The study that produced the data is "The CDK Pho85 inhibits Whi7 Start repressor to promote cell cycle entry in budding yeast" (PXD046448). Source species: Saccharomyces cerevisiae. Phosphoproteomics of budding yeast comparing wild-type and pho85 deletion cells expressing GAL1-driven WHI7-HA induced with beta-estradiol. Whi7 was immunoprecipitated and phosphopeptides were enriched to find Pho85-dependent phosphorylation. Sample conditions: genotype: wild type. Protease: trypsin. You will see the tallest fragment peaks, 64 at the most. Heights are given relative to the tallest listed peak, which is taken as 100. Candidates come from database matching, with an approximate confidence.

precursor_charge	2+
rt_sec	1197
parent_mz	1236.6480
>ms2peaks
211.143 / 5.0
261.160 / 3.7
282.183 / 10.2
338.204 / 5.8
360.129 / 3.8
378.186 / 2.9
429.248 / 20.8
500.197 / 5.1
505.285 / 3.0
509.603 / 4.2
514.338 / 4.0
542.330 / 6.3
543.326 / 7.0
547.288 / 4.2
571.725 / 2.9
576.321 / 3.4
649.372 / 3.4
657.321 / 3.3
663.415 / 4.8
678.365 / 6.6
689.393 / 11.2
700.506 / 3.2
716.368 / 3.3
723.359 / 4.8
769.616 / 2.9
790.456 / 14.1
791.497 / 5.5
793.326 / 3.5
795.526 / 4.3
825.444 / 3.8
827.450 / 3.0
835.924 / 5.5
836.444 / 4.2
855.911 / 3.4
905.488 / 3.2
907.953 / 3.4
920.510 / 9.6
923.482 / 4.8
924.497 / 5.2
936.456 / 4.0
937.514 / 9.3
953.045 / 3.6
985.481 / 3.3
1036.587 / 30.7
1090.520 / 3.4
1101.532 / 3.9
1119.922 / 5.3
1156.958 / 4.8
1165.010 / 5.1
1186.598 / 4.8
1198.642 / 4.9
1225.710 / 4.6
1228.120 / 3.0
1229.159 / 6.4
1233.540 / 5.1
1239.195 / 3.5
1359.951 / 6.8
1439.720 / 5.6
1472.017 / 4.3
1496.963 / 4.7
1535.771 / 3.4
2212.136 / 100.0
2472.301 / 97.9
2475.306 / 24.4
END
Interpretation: FIPLAFTFVC(+57.02)PTEIIAFSEAAK (confidence 0.75); other (confidence 0.25)
Peaks accounted for: 723.359 y7; 836.444 y8; 1535.771 y14; 2212.136 y20; 261.160 b2; 542.330 b5; 689.393 b6; 790.456 b7; 937.514 b8; 1036.587 b9; 514.338 a5; 1228.120 precursor-NH3++; 282.183 internal PLA; 429.248 internal PLAF